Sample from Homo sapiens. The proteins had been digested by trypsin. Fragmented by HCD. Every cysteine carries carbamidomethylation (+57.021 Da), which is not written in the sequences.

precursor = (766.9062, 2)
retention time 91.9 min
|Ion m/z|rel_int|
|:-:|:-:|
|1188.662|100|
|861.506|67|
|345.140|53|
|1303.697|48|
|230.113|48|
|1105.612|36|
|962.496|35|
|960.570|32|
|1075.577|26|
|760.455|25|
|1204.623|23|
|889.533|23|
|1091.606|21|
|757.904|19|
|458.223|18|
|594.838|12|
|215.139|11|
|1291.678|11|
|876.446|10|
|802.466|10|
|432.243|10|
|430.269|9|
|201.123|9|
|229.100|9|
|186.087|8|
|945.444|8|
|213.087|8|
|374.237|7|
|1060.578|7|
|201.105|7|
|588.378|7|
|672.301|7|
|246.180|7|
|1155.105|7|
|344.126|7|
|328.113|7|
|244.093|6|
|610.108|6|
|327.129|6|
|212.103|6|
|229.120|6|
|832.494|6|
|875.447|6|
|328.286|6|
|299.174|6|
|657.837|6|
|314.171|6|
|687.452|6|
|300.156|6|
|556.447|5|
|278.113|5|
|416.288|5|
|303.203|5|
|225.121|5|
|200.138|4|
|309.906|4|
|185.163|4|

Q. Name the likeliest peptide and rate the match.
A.
* TQN(deam)PMVTGTSVLGVK, very high

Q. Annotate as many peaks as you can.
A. y12 1188.662, y9 861.506, b3 345.140, y13 1303.697, b2 230.113, y10 960.570, y8 760.455, y11 1091.606, precursor-H2O++ 757.904, y12++ 594.838, int(VT) 201.123, int(PM) 229.100, b2-NH3 213.087, int(PM-CO) 201.105, b6 672.301, y2 246.180, int(N(deam)PM) 344.126, b3-NH3 328.113, int(QN(deam)) 244.093, b3-H2O 327.129, b2-H2O 212.103, y4 416.288, y3 303.203

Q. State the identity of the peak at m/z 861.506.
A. Ion y9 is the peak at m/z 861.506: the last 9 residues (TGTSVLGVK), charge 1+.